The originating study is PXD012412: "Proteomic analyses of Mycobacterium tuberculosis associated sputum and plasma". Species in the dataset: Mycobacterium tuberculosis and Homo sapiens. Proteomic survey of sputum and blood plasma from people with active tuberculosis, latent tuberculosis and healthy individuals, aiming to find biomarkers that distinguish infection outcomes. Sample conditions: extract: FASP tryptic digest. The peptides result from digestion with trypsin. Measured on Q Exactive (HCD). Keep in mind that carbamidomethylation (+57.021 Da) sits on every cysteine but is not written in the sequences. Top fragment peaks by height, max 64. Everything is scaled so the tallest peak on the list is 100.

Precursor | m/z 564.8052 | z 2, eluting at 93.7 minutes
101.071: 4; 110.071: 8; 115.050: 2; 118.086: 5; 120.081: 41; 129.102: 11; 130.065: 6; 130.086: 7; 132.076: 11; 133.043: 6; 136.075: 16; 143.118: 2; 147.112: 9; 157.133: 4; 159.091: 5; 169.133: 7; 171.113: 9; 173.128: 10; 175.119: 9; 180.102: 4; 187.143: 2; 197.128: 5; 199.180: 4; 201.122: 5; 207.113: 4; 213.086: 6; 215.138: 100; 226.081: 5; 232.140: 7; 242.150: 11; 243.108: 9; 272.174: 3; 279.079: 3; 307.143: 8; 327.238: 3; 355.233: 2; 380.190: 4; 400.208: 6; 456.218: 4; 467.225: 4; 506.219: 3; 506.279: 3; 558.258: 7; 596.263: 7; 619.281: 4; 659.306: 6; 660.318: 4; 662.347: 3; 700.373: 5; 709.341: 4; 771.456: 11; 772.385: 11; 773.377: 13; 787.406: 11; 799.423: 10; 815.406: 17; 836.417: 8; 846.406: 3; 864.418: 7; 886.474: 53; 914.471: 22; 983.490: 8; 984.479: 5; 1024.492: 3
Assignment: DSPRYPVVPV (very high)
Mods: none
Formula: C52H81N13O15
Cleavages seen: 5 of 9
Source protein: Eosinophil cationic protein (RNASE3, P12724)
Location: 145-154
Neutral mass: 1127.596 Da
What each peak is: y1 = 118.086, y2 = 215.138, b4 = 456.218, b5 = 619.281, b7 = 815.406, b8 = 914.471, y2-H2O = 197.128, a7 = 787.406, a8 = 886.474, Y immonium = 136.075